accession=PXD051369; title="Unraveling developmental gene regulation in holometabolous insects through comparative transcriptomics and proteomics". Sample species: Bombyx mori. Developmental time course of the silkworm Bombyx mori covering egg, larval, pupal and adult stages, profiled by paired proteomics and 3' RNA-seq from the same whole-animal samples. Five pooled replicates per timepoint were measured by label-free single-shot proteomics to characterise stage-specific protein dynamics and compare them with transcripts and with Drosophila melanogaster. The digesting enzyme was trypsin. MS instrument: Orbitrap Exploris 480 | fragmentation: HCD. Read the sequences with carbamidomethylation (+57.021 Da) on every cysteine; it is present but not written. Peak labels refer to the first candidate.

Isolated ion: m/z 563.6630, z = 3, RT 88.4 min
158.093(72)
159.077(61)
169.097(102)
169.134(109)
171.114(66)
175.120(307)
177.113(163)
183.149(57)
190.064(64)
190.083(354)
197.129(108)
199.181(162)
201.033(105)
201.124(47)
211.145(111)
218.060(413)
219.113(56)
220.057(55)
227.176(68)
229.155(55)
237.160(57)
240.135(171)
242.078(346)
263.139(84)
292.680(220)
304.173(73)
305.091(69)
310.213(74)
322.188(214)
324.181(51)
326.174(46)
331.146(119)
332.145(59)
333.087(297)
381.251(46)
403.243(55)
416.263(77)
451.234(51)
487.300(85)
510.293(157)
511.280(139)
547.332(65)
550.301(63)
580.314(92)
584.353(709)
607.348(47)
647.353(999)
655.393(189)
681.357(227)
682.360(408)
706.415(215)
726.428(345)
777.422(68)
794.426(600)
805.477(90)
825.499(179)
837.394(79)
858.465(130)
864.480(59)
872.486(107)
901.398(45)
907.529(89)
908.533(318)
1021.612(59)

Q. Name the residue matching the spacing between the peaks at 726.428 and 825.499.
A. gap=99.071; residue=valine (V); residue mass=99.068

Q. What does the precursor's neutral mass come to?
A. The neutral mass is 1687.967 Da, from (m/z − 1.00728) × 3.

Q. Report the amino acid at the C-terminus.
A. That is arginine (R).

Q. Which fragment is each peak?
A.
y1-NH3	158.09
b2	159.08
y1	175.12
internal AAP	240.14
y6^2+	292.68
internal PLV	310.21
internal EPV	326.17
internal APLV	381.25
y4	416.26
y5	487.30
internal PLVAE	510.29
y6	584.35
internal PLVAEP	607.35
y7	655.39
y8	726.43
y9	825.50
b9	864.48
y11	1021.61

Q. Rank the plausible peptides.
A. SAPLVAEPVVAAPAVAAR (prob. 99%)

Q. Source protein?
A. Putative cuticle protein (BmorCPR70, C0H6R2), residues 18 to 35.

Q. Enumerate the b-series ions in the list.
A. b2 and b9.

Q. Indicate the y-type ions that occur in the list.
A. y1, y4, y5, y6, y7, y8, y9 and y11.